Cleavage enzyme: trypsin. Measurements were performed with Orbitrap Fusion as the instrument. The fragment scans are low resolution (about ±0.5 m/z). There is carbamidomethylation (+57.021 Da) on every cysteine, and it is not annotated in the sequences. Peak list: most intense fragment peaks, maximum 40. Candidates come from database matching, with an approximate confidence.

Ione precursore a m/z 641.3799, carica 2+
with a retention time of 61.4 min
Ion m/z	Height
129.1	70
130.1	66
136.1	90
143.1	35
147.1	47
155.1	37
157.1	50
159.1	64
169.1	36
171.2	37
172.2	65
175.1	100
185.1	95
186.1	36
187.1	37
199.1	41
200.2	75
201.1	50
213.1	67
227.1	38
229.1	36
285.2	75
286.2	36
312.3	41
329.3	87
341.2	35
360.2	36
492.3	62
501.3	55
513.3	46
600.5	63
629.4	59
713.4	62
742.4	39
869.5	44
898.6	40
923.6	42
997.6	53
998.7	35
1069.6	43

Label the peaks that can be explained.
175.1 -> y1+ +R, 329.3 -> y3+ +PG, 501.3 -> y5+ +TA, 600.5 -> y6+ +V, 713.4 -> y7+ +L, 1069.6 -> y11+, 213.1 -> b2+ +IV, 157.1 -> y1-H2O+, 185.1 -> a2+

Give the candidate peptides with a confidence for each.
IVAADVLVTAPGR
ID confidence: almost certain
Other possibilities: nothing close

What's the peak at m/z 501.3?
The signal at m/z 501.3 corresponds to y5+, namely the last 5 residues (TAPGR), charge 1+.

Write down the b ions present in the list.
b2.